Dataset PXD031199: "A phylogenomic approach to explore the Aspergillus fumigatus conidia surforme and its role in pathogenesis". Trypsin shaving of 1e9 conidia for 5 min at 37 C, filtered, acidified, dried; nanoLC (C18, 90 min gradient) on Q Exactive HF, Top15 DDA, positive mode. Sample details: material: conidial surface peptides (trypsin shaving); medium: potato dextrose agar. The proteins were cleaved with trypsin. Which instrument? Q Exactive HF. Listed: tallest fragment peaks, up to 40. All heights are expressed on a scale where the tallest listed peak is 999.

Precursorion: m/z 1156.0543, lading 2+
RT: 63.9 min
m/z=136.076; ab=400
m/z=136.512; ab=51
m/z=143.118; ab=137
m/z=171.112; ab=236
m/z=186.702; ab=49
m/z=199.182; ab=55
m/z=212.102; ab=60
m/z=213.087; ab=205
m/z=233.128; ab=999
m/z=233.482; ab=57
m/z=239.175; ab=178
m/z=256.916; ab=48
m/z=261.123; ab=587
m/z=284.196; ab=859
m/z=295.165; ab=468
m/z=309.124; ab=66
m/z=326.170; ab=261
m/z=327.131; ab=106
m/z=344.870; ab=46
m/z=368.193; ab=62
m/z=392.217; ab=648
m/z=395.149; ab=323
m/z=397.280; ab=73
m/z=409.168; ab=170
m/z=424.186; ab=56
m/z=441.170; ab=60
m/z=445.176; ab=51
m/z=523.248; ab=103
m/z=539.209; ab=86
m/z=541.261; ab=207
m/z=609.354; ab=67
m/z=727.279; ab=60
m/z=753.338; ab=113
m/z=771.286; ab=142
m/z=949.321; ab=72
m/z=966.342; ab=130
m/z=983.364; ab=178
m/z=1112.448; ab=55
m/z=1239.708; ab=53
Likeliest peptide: GLLIPDLSQPDPNDNSNEPYL
Chance of being right: 0.80
Alternative assignments: none of these [0.20]
Measured neutral mass: 2310.094 Da
Ion assignments:
m/z=136.076; ab=400; label=imm. Y
m/z=136.512; ab=51; label=none
m/z=143.118; ab=137; label=a2+
m/z=171.112; ab=236; label=b2+
m/z=186.702; ab=49; label=none
m/z=199.182; ab=55; label=none
m/z=212.102; ab=60; label=none
m/z=213.087; ab=205; label=none
m/z=233.128; ab=999; label=none
m/z=233.482; ab=57; label=none
m/z=239.175; ab=178; label=none
m/z=256.916; ab=48; label=none
m/z=261.123; ab=587; label=none
m/z=284.196; ab=859; label=b3+
m/z=295.165; ab=468; label=y2+
m/z=309.124; ab=66; label=none
m/z=326.170; ab=261; label=int. IPD
m/z=327.131; ab=106; label=int. DPN
m/z=344.870; ab=46; label=none
m/z=368.193; ab=62; label=none
m/z=392.217; ab=648; label=y3+
m/z=395.149; ab=323; label=none
m/z=397.280; ab=73; label=b4+
m/z=409.168; ab=170; label=none
m/z=424.186; ab=56; label=none
m/z=441.170; ab=60; label=int. PNDN
m/z=445.176; ab=51; label=none
m/z=523.248; ab=103; label=none
m/z=539.209; ab=86; label=int. PDPND
m/z=541.261; ab=207; label=int. PDLSQ
m/z=609.354; ab=67; label=b6+
m/z=727.279; ab=60; label=none
m/z=753.338; ab=113; label=none
m/z=771.286; ab=142; label=none
m/z=949.321; ab=72; label=none
m/z=966.342; ab=130; label=none
m/z=983.364; ab=178; label=none
m/z=1112.448; ab=55; label=none
m/z=1239.708; ab=53; label=none